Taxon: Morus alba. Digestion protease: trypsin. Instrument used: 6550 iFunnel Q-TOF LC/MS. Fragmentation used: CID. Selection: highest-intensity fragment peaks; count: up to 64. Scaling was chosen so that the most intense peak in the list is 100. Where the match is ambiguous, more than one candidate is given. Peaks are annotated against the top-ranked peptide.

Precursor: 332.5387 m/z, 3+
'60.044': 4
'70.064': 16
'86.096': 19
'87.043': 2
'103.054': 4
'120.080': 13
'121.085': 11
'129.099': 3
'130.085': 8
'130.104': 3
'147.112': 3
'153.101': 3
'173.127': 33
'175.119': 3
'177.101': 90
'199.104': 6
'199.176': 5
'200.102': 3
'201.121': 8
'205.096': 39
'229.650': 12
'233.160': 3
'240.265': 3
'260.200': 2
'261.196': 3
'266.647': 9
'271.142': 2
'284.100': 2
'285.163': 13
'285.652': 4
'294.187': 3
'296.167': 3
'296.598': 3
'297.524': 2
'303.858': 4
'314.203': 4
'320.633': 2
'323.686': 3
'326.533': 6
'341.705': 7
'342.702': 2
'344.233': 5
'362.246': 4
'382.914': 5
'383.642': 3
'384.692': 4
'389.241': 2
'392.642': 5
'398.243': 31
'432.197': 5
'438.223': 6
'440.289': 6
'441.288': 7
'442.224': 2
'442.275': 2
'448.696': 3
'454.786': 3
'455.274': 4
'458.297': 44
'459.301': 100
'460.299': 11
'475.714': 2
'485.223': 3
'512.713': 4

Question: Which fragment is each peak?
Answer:
175.12	y(1) +R
285.16	y(5)^2
341.71	y(6)^2 +L
398.24	y(7)^2 +L
454.79	y(8)^2 +L
201.12	b(2) +SL
314.20	b(3) +L
389.24	y(7)-H2O^2
60.04	a(1)
173.13	a(2)
326.53	precursor-H2O^3
86.10	immonium L/I

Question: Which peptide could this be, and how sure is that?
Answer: SLLLHSVAR
Posterior probability: 0.95

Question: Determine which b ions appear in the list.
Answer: b2 and b3.

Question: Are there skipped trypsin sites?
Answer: No site was missed.

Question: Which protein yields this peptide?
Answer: Uncharacterized protein (L484_005568, W9R3Q9, Morus notabilis), residues 36 to 44.

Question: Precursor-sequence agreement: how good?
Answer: Calculation gives m/z 332.5381, hence an error of +1.9 ppm.